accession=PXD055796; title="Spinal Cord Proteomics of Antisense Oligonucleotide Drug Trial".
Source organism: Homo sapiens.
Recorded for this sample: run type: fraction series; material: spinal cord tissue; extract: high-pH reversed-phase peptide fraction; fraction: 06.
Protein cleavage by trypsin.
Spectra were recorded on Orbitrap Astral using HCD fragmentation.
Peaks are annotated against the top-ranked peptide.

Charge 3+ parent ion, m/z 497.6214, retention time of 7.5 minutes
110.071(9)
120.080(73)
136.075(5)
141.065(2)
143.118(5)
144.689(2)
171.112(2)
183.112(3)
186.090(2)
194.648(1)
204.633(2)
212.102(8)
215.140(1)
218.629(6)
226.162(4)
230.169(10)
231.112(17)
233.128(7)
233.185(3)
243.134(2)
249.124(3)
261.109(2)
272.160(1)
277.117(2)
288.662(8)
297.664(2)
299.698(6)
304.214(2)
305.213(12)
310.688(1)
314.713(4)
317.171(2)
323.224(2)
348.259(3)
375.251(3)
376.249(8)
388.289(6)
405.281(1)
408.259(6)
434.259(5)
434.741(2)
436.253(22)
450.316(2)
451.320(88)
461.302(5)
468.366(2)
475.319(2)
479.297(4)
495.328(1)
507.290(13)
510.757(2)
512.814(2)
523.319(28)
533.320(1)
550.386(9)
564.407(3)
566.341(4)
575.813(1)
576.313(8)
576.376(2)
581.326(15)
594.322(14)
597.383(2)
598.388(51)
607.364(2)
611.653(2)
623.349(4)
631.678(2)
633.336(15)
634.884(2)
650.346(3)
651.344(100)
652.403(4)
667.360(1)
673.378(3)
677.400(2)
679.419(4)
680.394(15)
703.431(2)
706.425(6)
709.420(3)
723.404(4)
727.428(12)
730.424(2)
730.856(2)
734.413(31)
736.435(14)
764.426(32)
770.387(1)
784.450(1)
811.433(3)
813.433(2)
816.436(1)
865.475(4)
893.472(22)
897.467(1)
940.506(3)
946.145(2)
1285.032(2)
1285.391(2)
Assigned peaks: 651.344 is b4, 451.320 is y1, 120.080 is Imm-F, 598.388 is y2, 764.426 is b5, 893.472 is b6, 436.253 is b1, 633.336 is b4-H2O, 736.435 is a5, 594.322 is b3, 507.290 is b2, 727.428 is y3, 305.213 is intact tag, 576.313 is b3-H2O, 299.698 is y2^2, 408.259 is a1, 143.118 is internal GL-CO, 226.162 is y1^2, 623.349 is a4, 479.297 is a2, 865.475 is a6, 709.420 is y3-H2O, 249.124 is internal EF-CO, 277.117 is internal EF, 243.134 is internal LE, 171.112 is internal GL, 215.140 is internal LE-CO
Ranked matches:
1. (tmtpro)-MASGLEFK(tmtpro) (prob. 99%)
Monoisotopic mass: 1489.8460 Da; Precursor error: -2.4 ppm; Share of listed intensity explained: 62%; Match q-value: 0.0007; Order taken from the database: none